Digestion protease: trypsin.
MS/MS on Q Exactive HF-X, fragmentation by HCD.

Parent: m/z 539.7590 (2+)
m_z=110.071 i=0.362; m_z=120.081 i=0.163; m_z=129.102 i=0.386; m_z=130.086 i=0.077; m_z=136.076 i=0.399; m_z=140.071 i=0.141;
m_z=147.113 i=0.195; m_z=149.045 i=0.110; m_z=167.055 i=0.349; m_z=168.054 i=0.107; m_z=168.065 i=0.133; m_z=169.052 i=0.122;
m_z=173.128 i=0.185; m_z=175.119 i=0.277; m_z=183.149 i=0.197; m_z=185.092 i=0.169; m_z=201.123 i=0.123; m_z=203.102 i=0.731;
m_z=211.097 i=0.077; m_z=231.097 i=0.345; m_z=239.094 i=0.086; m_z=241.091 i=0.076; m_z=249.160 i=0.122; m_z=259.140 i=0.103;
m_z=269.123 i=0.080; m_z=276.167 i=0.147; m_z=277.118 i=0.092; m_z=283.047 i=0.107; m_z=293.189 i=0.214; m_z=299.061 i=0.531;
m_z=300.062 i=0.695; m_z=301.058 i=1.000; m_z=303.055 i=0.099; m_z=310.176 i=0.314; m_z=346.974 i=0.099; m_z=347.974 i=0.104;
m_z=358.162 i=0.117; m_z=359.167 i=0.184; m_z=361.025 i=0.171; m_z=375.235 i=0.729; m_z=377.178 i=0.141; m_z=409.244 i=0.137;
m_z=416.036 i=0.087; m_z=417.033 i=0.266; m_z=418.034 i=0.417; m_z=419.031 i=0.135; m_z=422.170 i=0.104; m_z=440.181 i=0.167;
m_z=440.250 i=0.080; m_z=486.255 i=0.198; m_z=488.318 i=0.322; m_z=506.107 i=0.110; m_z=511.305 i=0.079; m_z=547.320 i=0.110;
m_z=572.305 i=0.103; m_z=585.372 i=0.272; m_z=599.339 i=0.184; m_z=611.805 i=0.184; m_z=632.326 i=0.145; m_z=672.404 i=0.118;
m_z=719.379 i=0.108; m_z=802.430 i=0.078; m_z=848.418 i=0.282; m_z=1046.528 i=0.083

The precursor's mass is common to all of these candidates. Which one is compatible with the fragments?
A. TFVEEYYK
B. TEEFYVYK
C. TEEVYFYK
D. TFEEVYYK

B, which is TEEFYVYK.

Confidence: near certain, 99%
Peak labels: 147.113 y1 +K | 310.176 y2 +Y | 409.244 y3 +V | 572.305 y4 +Y | 719.379 y5 +F | 848.418 y6 +E | 231.097 b2 +TE | 129.102 y1-H2O | 130.086 y1-NH3 | 203.102 a2 | 422.170 int(EFY-H2O) | 440.181 int(EFY) | 120.081 F immonium | 136.076 Y immonium